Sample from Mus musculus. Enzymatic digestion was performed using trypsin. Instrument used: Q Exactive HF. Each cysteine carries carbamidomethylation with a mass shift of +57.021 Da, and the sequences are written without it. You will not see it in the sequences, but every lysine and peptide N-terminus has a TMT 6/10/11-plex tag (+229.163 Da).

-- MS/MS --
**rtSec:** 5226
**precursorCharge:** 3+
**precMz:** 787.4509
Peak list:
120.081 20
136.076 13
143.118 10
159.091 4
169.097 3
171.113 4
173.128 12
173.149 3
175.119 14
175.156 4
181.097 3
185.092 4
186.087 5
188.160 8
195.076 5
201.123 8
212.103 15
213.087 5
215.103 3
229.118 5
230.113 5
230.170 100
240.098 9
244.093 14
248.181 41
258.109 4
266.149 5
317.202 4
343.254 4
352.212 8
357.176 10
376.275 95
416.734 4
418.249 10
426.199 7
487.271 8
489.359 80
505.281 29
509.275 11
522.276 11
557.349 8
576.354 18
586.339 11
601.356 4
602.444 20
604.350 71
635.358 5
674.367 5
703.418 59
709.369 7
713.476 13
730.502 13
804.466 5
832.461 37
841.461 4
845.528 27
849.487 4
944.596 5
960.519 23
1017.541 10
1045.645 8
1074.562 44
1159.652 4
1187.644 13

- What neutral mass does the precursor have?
  It comes to 2359.331 Da, via (m/z − 1.00728) × 3.

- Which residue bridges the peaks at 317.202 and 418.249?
  The observed gap, 101.047, agrees with the residue mass of threonine (T), 101.048.

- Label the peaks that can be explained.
  143.118: GI-CO internal, 171.113: GI internal, 173.128: TV-CO internal, 186.087: QG internal, 201.123: TV internal, 212.103: QT-H2O internal, 215.103: VD internal, 229.118: VE internal, 230.113: QT internal, 230.170: whole tag, 240.098: EQ-H2O internal, 244.093: DQ internal, 258.109: EQ internal, 317.202: b1, 357.176: VEQ internal, 376.275: y1, 418.249: b2, 487.271: b3-H2O, 489.359: y2, 505.281: b3, 576.354: a4, 586.339: b4-H2O, 602.444: y3, 604.350: b4, 703.418: b5, 713.476: y4-NH3, 730.502: y4, 804.466: a6, 832.461: b6, 845.528: y5, 944.596: y6, 960.519: b7, 1017.541: b8, 1045.645: y7, 1074.562: b9, 1159.652: a10, 1187.644: b10

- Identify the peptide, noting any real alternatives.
  STSVVEQGGIQTVDQLIK
Estimated confidence: near certain, 99%

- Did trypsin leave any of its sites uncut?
  There are none.

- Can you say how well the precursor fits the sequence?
  The calculated value is m/z 787.4528, and the resulting error is -2.4 ppm.